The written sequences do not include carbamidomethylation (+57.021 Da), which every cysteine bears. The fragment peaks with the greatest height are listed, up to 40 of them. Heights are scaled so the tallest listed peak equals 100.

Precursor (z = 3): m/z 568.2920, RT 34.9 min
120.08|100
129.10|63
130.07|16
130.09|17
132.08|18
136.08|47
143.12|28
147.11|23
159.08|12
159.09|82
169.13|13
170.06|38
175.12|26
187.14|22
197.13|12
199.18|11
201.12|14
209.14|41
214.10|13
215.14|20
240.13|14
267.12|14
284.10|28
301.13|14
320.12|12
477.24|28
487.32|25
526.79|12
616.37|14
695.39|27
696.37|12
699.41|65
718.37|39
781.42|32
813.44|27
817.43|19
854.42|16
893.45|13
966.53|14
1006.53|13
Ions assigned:
  147.11 y1
  487.32 y4
  699.41 y6
  813.44 y7
  301.13 b2
  129.10 y1-H2O
  130.09 y1-NH3
  526.79 y9-NH3++
  284.10 b2-NH3
  120.08 imm F
  159.09 imm W
Best match: WNFADQKNPDLNLK
Match confidence: very likely
Calculated mass: 1701.8475 Da
Mass error: +3.9 ppm
Explained intensity: 43%
Taxon: Toxoplasma gondii

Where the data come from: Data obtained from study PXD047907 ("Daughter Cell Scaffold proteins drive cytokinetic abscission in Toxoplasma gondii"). The sample was taken from Toxoplasma gondii GT1. Sample conditions: material: tachyzoites. Proteins were digested with trypsin. Instrument used: Q Exactive.